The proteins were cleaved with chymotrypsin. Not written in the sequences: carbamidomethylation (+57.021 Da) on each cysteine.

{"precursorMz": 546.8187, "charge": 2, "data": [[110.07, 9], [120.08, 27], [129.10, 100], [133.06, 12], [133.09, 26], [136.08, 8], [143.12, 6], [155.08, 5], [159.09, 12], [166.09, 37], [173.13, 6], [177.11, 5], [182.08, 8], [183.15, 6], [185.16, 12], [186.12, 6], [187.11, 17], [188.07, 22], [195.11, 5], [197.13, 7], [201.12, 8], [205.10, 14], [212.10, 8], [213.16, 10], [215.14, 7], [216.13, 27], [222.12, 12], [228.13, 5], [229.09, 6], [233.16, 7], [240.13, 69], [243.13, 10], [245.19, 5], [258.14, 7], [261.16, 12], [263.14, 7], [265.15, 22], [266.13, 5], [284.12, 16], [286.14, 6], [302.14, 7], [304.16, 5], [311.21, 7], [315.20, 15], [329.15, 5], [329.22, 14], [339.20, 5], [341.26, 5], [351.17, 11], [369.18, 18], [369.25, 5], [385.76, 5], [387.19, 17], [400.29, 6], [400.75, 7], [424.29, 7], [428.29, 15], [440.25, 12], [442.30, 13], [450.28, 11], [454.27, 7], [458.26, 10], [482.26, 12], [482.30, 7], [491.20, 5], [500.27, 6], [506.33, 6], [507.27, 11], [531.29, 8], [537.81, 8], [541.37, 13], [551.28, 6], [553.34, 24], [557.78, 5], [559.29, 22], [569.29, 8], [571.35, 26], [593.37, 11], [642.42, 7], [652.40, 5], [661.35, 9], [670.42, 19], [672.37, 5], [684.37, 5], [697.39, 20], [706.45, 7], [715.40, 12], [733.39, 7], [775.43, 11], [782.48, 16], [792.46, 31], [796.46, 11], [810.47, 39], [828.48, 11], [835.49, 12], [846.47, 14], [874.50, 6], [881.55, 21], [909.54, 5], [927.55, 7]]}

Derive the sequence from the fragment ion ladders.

The precursor m/z of 546.8187 at charge 2+ translates to a neutral mass of 1091.623 Da.

y ladder from the C-terminus, baseline water + proton = 19.018:
y1 166.09: +147.07 = F
y2 265.15: +99.06 = V
y4 506.33: +241.18 = a gap that could be K + L/I
y5 593.37: +87.04 = S
y6 706.45: +113.08 = L/I
y7 835.49: +129.04 = E
Whole peptide (MH+) minus the last y ion: 257.14 = a gap that could be E + K, or R + T

b-ion ladder, read starting at the N-terminus, from a single proton (1.007):
b2 258.14: +257.13 = a gap that could be A + W, or E + K, or R + T
b3 387.19: +129.05 = E
b4 500.27: +113.08 = L/I
b6 715.40: +215.13 = a gap that could be K + S
b7 828.48: +113.08 = L/I
b8 927.55: +99.07 = V
MH+ minus water minus the last b ion: 147.07 = F

The complement of y 506.33 lies 128.09 from b 715.40: K

Result: (257.13 Da)ELSKLVF, incomplete where a mass is shown. I and L are not distinguished.

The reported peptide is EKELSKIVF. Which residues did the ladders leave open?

Gap 257.13 -> EK (257.138)
Calculated mass 1091.623 Da; observed 1091.623 Da.

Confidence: 0.99
Annotated peaks:
- y1 +F, 166.09
- y2 +V, 265.15
- y4 +KI, 506.33
- y5 +S, 593.37
- y6 +L, 706.45
- y7 +E, 835.49
- y8++ +K, 482.30
- b2 +EK, 258.14
- b3 +E, 387.19
- b4 +L, 500.27
- b6 +SK, 715.40
- b7 +I, 828.48
- b8 +V, 927.55
- b2-H2O, 240.13
- b3-H2O, 369.18
- b4-H2O, 482.26
- b5-H2O, 569.29
- b6-H2O, 697.39
- b7-H2O, 810.47
- b8-H2O, 909.54
- precursor-H2O++, 537.81
- LSK-H2O internal, 311.21
- LSK internal, 329.22
- KIV internal, 341.26
- SKIV internal, 428.29
- LSKI internal, 442.30
- KELS internal, 458.26
- imm F, 120.08